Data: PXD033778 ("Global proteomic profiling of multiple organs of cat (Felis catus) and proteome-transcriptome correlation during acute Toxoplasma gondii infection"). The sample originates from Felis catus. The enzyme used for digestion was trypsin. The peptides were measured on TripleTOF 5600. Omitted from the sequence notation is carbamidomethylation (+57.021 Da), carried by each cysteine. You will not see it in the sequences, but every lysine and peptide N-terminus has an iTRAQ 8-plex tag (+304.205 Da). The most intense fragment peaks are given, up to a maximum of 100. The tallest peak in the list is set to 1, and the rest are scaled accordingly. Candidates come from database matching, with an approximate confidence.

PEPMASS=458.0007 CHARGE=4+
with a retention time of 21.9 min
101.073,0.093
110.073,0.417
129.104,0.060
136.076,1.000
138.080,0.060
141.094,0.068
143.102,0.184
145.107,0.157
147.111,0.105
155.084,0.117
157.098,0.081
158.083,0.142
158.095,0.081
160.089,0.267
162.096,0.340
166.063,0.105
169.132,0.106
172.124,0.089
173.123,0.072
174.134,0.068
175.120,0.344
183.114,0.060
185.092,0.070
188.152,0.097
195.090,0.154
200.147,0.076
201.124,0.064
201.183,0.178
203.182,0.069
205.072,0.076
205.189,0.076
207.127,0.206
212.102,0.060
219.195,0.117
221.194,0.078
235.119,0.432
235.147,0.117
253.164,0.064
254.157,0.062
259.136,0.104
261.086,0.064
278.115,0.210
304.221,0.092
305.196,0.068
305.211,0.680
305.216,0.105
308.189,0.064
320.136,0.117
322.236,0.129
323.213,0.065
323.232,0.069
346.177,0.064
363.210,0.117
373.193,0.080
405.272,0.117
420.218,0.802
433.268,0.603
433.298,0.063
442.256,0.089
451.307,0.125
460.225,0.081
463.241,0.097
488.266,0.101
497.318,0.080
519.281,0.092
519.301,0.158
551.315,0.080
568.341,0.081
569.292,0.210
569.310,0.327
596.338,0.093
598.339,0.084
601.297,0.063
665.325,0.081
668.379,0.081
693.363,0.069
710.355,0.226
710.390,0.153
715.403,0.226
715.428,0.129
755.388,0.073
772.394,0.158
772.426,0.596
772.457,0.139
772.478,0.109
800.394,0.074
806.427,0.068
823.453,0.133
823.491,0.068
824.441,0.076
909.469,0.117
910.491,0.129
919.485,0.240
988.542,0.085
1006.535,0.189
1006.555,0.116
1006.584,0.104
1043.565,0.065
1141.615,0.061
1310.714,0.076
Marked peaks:
y1 175.120
y4 420.218
y5 519.281
y7 715.403
y8 772.426
y9 909.469
y10 1006.535
b1 433.268
b2 596.338
b3 710.390
b4 823.453
b9 1310.714
y1-NH3 158.095
y2-NH3 259.136
y3-NH3 346.177
y8-NH3 755.388
y10-H2O 988.542
y11-H2O^2+ 551.315
b3-NH3 693.363
b4-NH3 806.427
a1 405.272
a2 568.341
H immonium 110.073
Y immonium 136.076
tag ion 305.211
Sequence: QYNIPHGPVVGSTR
Assignment confidence: 99%
Other candidates: none found
Molecular formula: C74[13C]7H129N24[15N]O23
Precursor mass error: -8.8 ppm
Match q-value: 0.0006
Observed mass: 1827.974 Da